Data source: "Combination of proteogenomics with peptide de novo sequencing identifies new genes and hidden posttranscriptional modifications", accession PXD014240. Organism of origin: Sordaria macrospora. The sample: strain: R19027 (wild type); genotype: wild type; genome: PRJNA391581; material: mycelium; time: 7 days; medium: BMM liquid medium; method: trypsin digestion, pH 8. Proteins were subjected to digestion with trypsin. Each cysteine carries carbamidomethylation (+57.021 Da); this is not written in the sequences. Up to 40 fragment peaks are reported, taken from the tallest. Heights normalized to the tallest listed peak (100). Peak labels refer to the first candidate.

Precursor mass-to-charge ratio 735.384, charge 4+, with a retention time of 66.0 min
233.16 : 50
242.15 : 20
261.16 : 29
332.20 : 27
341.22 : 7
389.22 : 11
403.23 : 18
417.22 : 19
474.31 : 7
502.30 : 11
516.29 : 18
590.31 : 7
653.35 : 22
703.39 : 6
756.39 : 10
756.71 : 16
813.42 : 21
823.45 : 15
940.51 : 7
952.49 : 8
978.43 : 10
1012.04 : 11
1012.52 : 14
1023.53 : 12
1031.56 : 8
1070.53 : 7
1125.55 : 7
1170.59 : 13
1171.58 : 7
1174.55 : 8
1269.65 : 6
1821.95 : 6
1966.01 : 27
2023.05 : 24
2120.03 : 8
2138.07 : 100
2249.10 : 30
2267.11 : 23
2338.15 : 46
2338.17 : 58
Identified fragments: 417.22 y4 | 516.29 y5 +V | 653.35 y6 +H | 823.45 y8 +GI | 952.49 y9 +E | 1023.53 y10 +A | 1170.59 y11 +F | 1269.65 y12 +V | 1821.95 y17 | 1966.01 y19 +SG | 2023.05 y20 +G | 1012.04 y20 2+ | 2138.07 y21 +N[+0.9840] | 2267.11 y22 +E | 2338.15 y23 +A | 261.16 b2 +FI | 332.20 b3 +A | 403.23 b4 +A | 502.30 b5 +V | 2120.03 y21-H2O | 2249.10 y22-H2O | 1125.55 y22-NH3 2+ | 233.16 a2 | 474.31 a5 | 242.15 internal AAV | 341.22 internal AAVV
Ranking: {"FIAAVVAEN[+0.9840]GSGPNVNKVFAEGIHVGGQR": "70%", "FIAAVVAENGSGPN[+0.9840]VNKVFAEGIHVGGQR": "10%"}
Protein: Profilin (SMACR_00958, A0A8S8ZRR2)
Location: 46-74
Organism: Sordaria macrospora
Precursor neutral mass: 2937.507 Da